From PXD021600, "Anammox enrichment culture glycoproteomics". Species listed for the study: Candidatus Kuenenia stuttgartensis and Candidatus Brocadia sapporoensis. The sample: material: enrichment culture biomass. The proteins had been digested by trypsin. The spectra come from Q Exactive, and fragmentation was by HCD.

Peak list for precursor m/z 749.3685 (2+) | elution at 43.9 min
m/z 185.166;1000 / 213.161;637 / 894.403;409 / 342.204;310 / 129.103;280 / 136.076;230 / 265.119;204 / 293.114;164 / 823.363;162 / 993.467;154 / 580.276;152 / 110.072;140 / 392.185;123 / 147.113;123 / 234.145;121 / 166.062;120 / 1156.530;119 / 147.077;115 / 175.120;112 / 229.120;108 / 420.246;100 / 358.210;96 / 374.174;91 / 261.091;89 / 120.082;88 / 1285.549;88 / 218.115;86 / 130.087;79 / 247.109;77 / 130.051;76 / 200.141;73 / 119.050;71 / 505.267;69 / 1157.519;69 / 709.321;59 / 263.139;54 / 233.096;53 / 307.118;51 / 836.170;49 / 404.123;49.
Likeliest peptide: LVEYVANEC(cam)SVSK [firm]
PTMs: carbamidomethylation on C9
Formula: C64H104N16O23S
Calculated monoisotopic mass: 1496.7181 Da
Precursor mass error: +2.9 ppm
Backbone bonds with an ion: 10 of 12
Organism: Kuenenia stuttgartiensis
Neutral mass: 1496.722 Da
Termini: one end was not made by the enzyme
Peak annotations: 147.113 is y1 | 234.145 is y2 | 420.246 is y4 | 580.276 is y5 | 709.321 is y6 | 823.363 is y7 | 894.403 is y8 | 993.467 is y9 | 1156.530 is y10 | 213.161 is b2 | 342.204 is b3 | 505.267 is b4 | 129.103 is y1-H2O | 130.087 is y1-NH3 | 185.166 is a2 | 229.120 is int VE | 263.139 is int YV | 265.119 is int EY-CO | 293.114 is int EY | 374.174 is int VEY-H2O | 392.185 is int VEY | 404.123 is int NEC(cam) | 136.076 is Imm-Y